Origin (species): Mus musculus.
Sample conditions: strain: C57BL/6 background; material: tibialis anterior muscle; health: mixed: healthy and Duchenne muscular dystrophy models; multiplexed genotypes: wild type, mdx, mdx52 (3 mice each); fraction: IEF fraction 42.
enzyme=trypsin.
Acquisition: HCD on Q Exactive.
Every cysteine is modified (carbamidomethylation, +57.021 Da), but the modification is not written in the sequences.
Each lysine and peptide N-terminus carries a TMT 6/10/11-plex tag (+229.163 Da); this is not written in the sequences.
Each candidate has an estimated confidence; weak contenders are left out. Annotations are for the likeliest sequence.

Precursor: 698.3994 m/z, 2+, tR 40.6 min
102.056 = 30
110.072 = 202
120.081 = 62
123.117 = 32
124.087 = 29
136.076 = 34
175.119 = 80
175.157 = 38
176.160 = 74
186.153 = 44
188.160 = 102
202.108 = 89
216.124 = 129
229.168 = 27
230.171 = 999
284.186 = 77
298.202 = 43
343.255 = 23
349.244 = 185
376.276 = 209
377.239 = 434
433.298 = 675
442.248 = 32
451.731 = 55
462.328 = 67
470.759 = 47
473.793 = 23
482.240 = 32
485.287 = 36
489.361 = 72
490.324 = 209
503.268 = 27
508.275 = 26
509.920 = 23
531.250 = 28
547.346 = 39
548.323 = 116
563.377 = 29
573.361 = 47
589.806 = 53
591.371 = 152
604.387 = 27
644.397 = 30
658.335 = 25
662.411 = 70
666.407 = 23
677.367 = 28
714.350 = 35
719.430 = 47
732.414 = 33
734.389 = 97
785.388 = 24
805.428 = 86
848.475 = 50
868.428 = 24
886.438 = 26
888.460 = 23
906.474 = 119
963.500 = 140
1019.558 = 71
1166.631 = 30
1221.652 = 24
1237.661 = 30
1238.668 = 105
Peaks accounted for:
- 102.056: imm E
- 120.081: imm F
- 230.171: cleaved tag
- 349.244: a1
- 376.276: y1
- 377.239: b1
- 433.298: y2
- 462.328: a2
- 490.324: b2
- 548.323: y3
- 563.377: a3
- 573.361: b3-H2O
- 591.371: b3
- 644.397: b4-H2O
- 662.411: b4
- 677.367: y4
- 719.430: b5
- 734.389: y5
- 805.428: y6
- 848.475: b6
- 888.460: y7-H2O
- 906.474: y7
- 963.500: b7
- 1019.558: y8
Sequence: FLTAGEDGK 0.99
PTMs: only the fixed ones | Elemental formula: C57[13C]8H104N12[15N]2O19 | Calculated monoisotopic mass: 1394.7811 Da | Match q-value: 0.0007 | From protein: Telomerase protein component 1 (Tep1, P97499) | Position in protein: 1906-1914 | Residues the ladder does not order: none